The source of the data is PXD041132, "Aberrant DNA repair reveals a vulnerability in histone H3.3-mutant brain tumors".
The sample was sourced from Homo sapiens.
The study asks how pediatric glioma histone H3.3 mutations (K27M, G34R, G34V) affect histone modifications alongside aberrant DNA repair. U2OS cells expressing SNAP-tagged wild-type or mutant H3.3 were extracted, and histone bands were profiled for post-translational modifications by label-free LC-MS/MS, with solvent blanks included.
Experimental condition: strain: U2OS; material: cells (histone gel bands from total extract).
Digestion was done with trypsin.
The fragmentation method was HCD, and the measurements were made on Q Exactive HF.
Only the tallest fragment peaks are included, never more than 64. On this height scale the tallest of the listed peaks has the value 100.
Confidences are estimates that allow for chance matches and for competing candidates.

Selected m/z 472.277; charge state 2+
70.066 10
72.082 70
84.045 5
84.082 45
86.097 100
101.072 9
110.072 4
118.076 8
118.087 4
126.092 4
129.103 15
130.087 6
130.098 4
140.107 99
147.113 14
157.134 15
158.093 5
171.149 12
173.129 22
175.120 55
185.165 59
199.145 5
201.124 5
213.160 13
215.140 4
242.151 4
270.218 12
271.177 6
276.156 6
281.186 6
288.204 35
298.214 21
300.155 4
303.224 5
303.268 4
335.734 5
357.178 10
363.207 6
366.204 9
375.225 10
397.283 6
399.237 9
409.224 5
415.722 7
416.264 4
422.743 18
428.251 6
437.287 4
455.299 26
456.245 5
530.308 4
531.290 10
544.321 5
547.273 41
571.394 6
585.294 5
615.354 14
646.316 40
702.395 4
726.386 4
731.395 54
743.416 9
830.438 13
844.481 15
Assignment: VLK[Propionyl]GDVEK
Est. probability: 90%
Explained intensity: 51%
Bonds covered: 6 of 7
Protein match: Actin-related protein 2 (ACTR2, P61160)
Position in protein: 329-336
Species: Homo sapiens
Order not shown by the fragments: G4-D5
Interpreted peaks:
72.08,immonium V
84.05,immonium E-H2O
84.08,immonium K-NH3
86.10,immonium L/I
129.10,y1-H2O
130.09,y1-NH3
147.11,y1
185.17,a2
213.16,b2
242.15,int(K[Propionyl]G)
270.22,int(LK[Propionyl]-CO)
276.16,y2
298.21,int(LK[Propionyl])
357.18,int(K[Propionyl]GD)
366.20,y6++
375.23,y3
397.28,b3
422.74,y7++
456.25,int(K[Propionyl]GDV)
547.27,y5
731.40,y6
844.48,y7